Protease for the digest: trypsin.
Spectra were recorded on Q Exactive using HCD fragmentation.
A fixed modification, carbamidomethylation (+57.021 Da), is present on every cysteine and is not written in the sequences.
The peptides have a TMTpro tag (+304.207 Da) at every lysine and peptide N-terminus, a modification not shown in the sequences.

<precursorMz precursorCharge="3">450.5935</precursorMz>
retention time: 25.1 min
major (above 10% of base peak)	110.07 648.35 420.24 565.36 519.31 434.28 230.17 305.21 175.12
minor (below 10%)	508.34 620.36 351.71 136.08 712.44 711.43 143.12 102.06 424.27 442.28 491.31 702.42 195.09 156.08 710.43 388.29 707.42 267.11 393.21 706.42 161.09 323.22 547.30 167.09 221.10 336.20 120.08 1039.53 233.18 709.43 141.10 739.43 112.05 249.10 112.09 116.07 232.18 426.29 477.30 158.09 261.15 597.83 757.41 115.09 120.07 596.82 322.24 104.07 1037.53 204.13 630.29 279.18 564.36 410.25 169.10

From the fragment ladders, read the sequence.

Charge 3+ and m/z 450.5935 put the neutral mass of the precursor at 1348.759 Da.

y series | from C-terminus | start H2O + H+ (19.018):
y2 508.34: +489.32 = perhaps G + K(+304.21) (order unknown)
y3 565.36: +57.02 = G
y4 702.42: +137.06 = H
The last y ion falls 647.35 short of MH+, which corresponds to a stretch that the mass alone does not identify

Series: b; read from: N-terminus; start: a proton (1.007):
b1 420.24: +419.23 = D with the terminal +304.21
b2 519.31: +99.07 = V
b3 648.35: +129.04 = E

Combined: DVEHG<489.32>. These steps give only the mass of each gap.

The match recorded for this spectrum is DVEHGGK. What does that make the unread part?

GK(tmtpro) accounts for the 489.32 gap (calc. 489.324).
Total: 1348.760 Da calculated, 1348.759 Da from the precursor.

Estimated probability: 95%
Fragment matches: 508.34: y2+; 565.36: y3+; 702.42: y4+; 351.71: y4++; 420.24: b1+; 519.31: b2+; 648.35: b3+; 393.21: b4++; 491.31: a2+; 620.36: a3+; 167.09: int(HG-CO); 195.09: int(HG); 249.10: int(EH-H2O); 267.11: int(EH); 102.06: immonium E; 110.07: immonium H; 305.21: tag ion